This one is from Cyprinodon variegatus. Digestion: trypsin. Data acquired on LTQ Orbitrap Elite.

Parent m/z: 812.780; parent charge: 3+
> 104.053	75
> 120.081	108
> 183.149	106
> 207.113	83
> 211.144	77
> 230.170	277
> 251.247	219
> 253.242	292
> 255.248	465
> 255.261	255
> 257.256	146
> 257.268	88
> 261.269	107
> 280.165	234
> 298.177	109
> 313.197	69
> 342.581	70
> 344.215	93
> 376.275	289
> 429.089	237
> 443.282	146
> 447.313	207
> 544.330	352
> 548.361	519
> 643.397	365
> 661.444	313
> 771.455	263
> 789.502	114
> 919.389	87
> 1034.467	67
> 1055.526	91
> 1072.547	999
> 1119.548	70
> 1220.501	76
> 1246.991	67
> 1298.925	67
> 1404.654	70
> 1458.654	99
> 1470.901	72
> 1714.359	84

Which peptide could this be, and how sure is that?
{"[TMT6plex]-NVTVQADDPISFMQLTAK[TMT6plex]": "confident"}

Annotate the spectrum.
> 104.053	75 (imm. M)
> 120.081	108 (imm. F)
> 183.149	106 (PI-CO internal)
> 207.113	83 (?)
> 211.144	77 (PI internal)
> 230.170	277 (cleaved tag)
> 251.247	219 (?)
> 253.242	292 (?)
> 255.248	465 (?)
> 255.261	255 (?)
> 257.256	146 (?)
> 257.268	88 (?)
> 261.269	107 (?)
> 280.165	234 (PIS-H2O internal)
> 298.177	109 (PIS internal)
> 313.197	69 (?)
> 342.581	70 (?)
> 344.215	93 (b_1)
> 376.275	289 (y_1)
> 429.089	237 (?)
> 443.282	146 (b_2)
> 447.313	207 (y_2)
> 544.330	352 (b_3)
> 548.361	519 (y_3)
> 643.397	365 (b_4)
> 661.444	313 (y_4)
> 771.455	263 (b_5)
> 789.502	114 (y_5)
> 919.389	87 (?)
> 1034.467	67 (?)
> 1055.526	91 (b_8-NH3)
> 1072.547	999 (b_8)
> 1119.548	70 (?)
> 1220.501	76 (?)
> 1246.991	67 (?)
> 1298.925	67 (?)
> 1404.654	70 (?)
> 1458.654	99 (?)
> 1470.901	72 (?)
> 1714.359	84 (?)

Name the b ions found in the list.
b1, b2, b3, b4, b5 and b8.

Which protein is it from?
Coatomer subunit beta (A0A3Q2DQT9), residues 662 to 679.